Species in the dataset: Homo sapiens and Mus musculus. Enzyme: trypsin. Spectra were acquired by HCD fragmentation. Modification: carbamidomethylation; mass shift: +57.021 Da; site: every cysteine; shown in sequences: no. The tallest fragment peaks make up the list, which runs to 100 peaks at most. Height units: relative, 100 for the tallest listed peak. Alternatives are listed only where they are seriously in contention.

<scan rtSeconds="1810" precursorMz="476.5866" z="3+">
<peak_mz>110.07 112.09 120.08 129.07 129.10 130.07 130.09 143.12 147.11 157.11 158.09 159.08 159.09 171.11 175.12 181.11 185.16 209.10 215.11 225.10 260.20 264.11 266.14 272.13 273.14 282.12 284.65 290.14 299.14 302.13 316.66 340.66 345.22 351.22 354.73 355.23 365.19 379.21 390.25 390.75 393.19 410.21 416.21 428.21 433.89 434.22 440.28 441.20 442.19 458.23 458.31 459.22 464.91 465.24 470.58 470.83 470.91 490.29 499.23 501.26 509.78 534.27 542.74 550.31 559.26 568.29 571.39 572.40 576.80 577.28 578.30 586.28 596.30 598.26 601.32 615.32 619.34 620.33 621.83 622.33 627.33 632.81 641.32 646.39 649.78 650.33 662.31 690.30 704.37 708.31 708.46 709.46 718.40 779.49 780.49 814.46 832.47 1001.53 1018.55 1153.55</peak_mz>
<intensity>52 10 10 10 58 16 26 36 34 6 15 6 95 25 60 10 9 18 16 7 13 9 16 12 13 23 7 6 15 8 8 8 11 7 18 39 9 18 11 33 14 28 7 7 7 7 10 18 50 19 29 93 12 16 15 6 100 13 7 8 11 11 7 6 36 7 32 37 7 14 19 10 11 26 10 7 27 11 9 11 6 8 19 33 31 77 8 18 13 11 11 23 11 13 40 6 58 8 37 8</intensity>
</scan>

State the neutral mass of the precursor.
1426.738 Da; that is (m/z − 1.00728) times 3.

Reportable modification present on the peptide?
Nope.

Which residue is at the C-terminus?
The residue is lysine (K).

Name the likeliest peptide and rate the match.
KGSHWWERLTK
Confidence in the match: 90%

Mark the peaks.
110.07 imm. H
112.09 imm. R-NH3
129.10 y1-H2O
130.09 y1-NH3
147.11 y1
159.09 imm. W
264.11 internal-GSH-H2O
282.12 internal-GSH
290.14 b5-NH3++
393.19 b4-NH3
410.21 b4
470.91 p-NH3+++
501.26 y7-NH3++
509.78 y7++
534.27 b8++
578.30 y8++
596.30 b5
621.83 y9++
622.33 y9++ isotope
632.81 b10-NH3++
641.32 b10++
646.39 y5
650.33 y10++
814.46 y6-H2O
832.47 y6
1001.53 y7-NH3
1018.55 y7

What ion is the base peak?
m/z 470.91 is assigned as p-NH3+++, that is, the whole peptide after loss of ammonia.

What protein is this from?
Very-long-chain (3R)-3-hydroxyacyl-CoA dehydratase 3 (Hacd3, Q8K2C9, Mus musculus), residues 85 to 95.

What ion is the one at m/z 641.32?
The ion at m/z 641.32 is b10++, corresponding to the first 10 residues (KGSHWWERLT), charge 2+.